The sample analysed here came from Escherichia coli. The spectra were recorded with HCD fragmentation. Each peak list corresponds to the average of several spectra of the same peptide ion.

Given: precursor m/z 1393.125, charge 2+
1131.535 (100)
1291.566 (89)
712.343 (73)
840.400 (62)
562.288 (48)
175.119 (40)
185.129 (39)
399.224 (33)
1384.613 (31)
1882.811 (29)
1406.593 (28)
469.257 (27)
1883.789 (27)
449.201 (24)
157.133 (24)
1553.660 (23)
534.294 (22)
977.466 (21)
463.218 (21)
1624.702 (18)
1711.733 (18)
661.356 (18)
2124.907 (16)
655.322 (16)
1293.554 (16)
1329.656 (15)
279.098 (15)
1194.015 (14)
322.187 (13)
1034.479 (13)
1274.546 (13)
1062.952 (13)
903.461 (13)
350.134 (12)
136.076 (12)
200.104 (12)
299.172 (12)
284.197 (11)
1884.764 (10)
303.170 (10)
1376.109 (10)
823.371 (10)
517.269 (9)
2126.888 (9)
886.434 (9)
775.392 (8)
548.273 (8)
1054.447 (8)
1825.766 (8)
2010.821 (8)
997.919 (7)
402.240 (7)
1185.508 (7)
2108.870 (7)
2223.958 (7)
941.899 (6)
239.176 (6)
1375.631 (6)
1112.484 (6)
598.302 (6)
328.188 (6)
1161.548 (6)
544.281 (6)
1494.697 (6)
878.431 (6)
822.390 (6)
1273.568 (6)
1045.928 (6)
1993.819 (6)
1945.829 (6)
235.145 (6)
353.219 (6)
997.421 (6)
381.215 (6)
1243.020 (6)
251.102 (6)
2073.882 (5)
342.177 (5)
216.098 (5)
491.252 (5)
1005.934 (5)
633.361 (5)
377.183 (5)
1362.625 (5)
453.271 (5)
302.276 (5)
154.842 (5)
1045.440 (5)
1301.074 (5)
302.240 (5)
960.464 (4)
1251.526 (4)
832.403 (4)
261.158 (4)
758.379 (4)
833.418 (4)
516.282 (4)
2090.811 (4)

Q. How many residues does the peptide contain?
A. 25 residues in total.

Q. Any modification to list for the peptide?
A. Yes, this peptide has carbamidomethylation on C15.

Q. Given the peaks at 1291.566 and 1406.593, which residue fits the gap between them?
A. With a residue mass of 115.027, aspartate (D) matches the gap of 115.027.

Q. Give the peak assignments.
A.
mz,ion
175.119,y1 +R
322.187,y2 +F
469.257,y3 +F
598.302,y4 +E
655.322,y5 +G
712.343,y6 +G
840.400,y7 +Q
977.466,y8 +H
1034.479,y9 +G
1131.535,y10 +P
1291.566,y11 +C(cam)
1406.593,y12 +D
1553.660,y13 +F
1624.702,y14 +A
1711.733,y15 +S
1825.766,y16 +N
1882.811,y17 +G
941.899,y17^2+
1005.934,y18^2+ +Q
2124.907,y19 +N
1062.952,y19^2+
2223.958,y20 +V
1112.484,y20^2+
1194.015,y21^2+ +Y
1251.526,y22^2+ +D
1301.074,y23^2+ +V
185.129,b2 +AL
284.197,b3 +V
399.224,b4 +D
562.288,b5 +Y
661.356,b6 +V
775.392,b7 +N
903.461,b8 +Q
960.464,b9 +G
1161.548,b11 +NS
1494.697,b14 +AFD
1945.829,b18
2073.882,b19 +Q
822.390,y7-H2O
823.371,y7-NH3
1273.568,y11-H2O
1274.546,y11-NH3
1993.819,y18-NH3
997.421,y18-NH3^2+
1054.447,y19-NH3^2+
1185.508,y21-NH3^2+
1243.020,y22-NH3^2+
381.215,b4-H2O
544.281,b5-H2O
758.379,b7-NH3
886.434,b8-NH3
1362.625,b13-NH3
157.133,a2
534.294,a5
633.361,a6
1384.613,precursor-NH3^2+
251.102,internal DY-CO
279.098,internal DY
328.188,internal LVD
342.177,internal VNQ
377.183,internal YVN
491.252,internal LVDY
136.076,Imm-Y
997.919,y18-NH3^2+ isotope
1883.789,y17 isotope
1884.764,y17 2nd isotope

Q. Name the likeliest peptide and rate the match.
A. ALVDYVNQGNSAFDC(cam)PGHQGGEFFR
How sure: 99%

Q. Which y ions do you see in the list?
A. y1, y2, y3, y4, y5, y6, y7, y8, y9, y10, y11, y12, y13, y14, y15, y16, y17, y18, y19, y20, y21, y22 and y23.

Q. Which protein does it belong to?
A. Inducible ornithine decarboxylase (speF, P24169), residues 114 to 138.